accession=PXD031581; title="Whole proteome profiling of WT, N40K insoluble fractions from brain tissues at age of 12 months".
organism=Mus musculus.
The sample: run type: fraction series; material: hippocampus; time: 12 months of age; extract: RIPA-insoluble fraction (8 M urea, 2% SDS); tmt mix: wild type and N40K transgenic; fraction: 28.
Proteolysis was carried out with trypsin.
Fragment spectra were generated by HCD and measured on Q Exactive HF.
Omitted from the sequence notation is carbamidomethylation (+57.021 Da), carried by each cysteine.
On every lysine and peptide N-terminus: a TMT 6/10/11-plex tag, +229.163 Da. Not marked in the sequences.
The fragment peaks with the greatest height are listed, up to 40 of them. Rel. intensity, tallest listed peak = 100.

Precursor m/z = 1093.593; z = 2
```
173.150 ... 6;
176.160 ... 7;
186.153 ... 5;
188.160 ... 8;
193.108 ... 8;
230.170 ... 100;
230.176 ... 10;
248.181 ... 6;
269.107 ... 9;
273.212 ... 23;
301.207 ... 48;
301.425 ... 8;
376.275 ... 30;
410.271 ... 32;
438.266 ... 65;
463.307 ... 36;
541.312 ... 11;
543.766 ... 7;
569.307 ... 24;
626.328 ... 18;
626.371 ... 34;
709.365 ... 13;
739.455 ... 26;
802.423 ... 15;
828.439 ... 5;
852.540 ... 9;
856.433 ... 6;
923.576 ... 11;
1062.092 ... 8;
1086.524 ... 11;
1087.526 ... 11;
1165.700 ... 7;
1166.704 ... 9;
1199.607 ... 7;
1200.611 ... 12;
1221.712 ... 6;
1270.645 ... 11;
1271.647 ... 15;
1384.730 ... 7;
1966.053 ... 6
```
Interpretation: AHMGM(+15.99)FTELAILYSK - 0.99
Matched intensity: 82% | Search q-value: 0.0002 | Precursor neutral mass: 2185.171 Da | Stretches of unproven order: M5-T7, E8-L9
Annotation: y_1 at 376.275, y_2 at 463.307, y_3 at 626.371, y_4 at 739.455, y_5 at 852.540, y_6 at 923.576, y_8 at 1165.700, b_1 at 301.207, b_2 at 438.266, b_3 at 569.307, b_4 at 626.328, b_5-CH4SO at 709.365, b_6-CH4SO at 856.433, b_8-CH4SO at 1086.524, b_9-CH4SO at 1199.607, b_10-CH4SO at 1270.645, a_1 at 273.212, a_2 at 410.271, a_3 at 541.312, internal HM at 269.107, intact tag at 230.170, b_8-CH4SO isotope at 1087.526, y_8 isotope at 1166.704, b_10-CH4SO isotope at 1271.647